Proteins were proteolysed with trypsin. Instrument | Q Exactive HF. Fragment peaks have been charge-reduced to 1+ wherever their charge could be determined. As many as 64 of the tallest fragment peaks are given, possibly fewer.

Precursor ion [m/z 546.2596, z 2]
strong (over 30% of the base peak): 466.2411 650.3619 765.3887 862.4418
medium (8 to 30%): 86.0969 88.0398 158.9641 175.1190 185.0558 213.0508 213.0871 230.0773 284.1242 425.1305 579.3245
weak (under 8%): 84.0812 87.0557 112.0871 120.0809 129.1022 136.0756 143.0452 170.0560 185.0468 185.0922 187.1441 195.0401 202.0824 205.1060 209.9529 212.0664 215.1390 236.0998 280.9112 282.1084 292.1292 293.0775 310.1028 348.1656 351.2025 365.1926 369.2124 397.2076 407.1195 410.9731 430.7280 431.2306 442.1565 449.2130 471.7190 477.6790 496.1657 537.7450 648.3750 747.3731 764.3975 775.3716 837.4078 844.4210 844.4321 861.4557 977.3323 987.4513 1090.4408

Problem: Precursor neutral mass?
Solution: Evaluating 2 × (m/z − 1.00728) gives 1090.505 Da.

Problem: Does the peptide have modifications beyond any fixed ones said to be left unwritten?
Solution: The answer is yes: oxidation to kynurenine on W8.

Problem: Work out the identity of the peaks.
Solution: 86.10: Imm-L/I, 87.06: Imm-N, 88.04: a_1, 112.09: Imm-R-NH3, 175.12: y_1, 185.09: int. PD-CO, 187.14: int. IT-CO, 202.08: a_2, 212.07: b_2-H2O, 213.05: b_2-NH3, 213.09: int. PD, 215.14: int. IT, 230.08: b_2, 284.12: int. PDA, 292.13: int. TW[Trp->Kynurenin], 310.10: b_3-NH3, 348.17: y_2-NH3, 365.19: y_2, 397.21: int. PDAI, 425.13: b_4-NH3, 442.16: b_4, 449.21: y_3-NH3, 466.24: y_3, 496.17: b_5-NH3, 537.75: p-NH3 2+, 579.32: y_4, 650.36: y_5, 747.37: y_6-H2O, 765.39: y_6, 844.43: y_7-H2O, 862.44: y_7

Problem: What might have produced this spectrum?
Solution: DNPDAITW[Trp->Kynurenin]R [90%]

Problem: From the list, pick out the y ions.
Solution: y1, y2, y3, y4, y5, y6 and y7.